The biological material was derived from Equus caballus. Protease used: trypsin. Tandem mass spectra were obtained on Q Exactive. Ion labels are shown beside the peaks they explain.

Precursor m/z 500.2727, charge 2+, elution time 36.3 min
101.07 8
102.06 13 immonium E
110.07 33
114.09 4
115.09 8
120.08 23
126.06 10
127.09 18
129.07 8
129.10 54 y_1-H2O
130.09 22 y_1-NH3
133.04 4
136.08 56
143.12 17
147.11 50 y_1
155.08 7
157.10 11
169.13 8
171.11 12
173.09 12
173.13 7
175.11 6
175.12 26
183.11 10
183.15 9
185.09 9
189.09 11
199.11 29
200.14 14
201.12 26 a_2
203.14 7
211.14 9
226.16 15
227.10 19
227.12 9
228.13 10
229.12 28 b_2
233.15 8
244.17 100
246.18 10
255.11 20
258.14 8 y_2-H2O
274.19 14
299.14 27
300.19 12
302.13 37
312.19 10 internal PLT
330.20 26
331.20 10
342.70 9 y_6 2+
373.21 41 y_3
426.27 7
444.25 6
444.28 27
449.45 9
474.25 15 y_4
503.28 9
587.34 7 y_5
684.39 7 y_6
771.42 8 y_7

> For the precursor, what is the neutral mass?
998.531 Da, calculated as (m/z − 1.00728) × 2.

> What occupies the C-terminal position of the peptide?
The residue is lysine (K).

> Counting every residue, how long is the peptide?
It has 9 residues.

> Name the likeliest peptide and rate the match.
LDSPLTPEK (0.99)

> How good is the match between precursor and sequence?
The calculated m/z is 500.2715, so the error is +2.4 ppm.

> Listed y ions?
y1, y3, y4, y5, y6 and y7.

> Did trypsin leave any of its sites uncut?
None were missed.

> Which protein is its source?
Aldehyde oxidase 1 (LOC100146833, F7CE68), residues 1348 to 1356; it is shared, with other genes numbering 6.